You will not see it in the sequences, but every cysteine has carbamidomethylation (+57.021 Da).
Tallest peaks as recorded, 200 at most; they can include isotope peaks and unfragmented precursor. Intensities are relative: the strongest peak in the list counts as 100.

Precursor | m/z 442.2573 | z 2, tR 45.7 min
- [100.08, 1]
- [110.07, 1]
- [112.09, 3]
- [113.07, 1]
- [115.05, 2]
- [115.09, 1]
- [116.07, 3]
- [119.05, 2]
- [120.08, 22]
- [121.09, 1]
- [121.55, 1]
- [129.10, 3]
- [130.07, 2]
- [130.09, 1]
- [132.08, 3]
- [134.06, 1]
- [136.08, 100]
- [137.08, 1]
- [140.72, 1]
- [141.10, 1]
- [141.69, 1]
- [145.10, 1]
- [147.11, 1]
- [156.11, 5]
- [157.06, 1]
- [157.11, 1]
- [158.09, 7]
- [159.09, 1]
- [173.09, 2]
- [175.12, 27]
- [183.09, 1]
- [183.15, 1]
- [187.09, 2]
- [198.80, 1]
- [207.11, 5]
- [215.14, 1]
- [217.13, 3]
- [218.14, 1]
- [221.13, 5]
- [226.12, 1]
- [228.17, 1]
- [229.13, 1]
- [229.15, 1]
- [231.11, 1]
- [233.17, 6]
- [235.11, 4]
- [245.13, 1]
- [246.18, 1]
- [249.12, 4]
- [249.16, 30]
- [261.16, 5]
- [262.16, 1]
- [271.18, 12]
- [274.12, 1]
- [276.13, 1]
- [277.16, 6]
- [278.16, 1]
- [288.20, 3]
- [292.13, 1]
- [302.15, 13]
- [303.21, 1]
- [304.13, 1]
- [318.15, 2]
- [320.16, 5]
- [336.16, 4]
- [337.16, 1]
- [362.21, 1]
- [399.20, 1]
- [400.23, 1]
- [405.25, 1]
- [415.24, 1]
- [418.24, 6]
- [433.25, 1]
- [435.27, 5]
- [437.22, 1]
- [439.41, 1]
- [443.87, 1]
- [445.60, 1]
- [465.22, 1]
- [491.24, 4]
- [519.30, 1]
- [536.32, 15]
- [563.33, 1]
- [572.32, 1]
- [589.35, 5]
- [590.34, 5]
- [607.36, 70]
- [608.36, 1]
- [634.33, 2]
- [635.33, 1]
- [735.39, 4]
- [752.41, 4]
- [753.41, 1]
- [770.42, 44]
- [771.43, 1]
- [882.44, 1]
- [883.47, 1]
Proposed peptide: IYATFLR [near certain, 99%]
Mods: none; Elemental formula: C43H66N10O10; Theoretical neutral mass: 882.4963 Da; Share of listed intensity explained: 86%; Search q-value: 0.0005; Order not shown by the fragments: none
Annotation: 112.09 is immonium R-NH3, 120.08 is immonium F, 121.09 is immonium F isotope, 136.08 is immonium Y, 137.08 is immonium Y isotope, 145.10 is int AT-CO, 157.11 is y1-H2O, 158.09 is y1-NH3, 173.09 is int AT, 175.12 is y1, 207.11 is int YA-CO, 221.13 is int TF-CO, 231.11 is int TF-H2O, 233.17 is int FL-CO, 235.11 is int YA, 249.12 is int TF, 249.16 is a2, 261.16 is int FL, 271.18 is y2-NH3, 277.16 is b2, 278.16 is b2 isotope, 288.20 is y2, 302.15 is int ATF-H2O, 318.15 is int YAT-H2O, 320.16 is int ATF, 336.16 is int YAT, 337.16 is int YAT isotope, 418.24 is y3-NH3, 433.25 is prec-H2O 2+, 435.27 is y3, 519.30 is y4-NH3, 536.32 is y4, 589.35 is y5-H2O, 607.36 is y5, 608.36 is y5 isotope, 752.41 is y6-H2O, 753.41 is y6-H2O isotope, 770.42 is y6, 771.43 is y6 isotope

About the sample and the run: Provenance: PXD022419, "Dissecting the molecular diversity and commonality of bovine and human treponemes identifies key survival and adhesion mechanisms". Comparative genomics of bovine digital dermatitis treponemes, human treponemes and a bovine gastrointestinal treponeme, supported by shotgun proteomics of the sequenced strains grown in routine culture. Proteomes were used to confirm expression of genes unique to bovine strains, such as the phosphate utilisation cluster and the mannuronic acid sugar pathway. The sample: material: cell pellet. Protein digestion was performed with trypsin. The mass spectrometer used for acquisition was Q Exactive.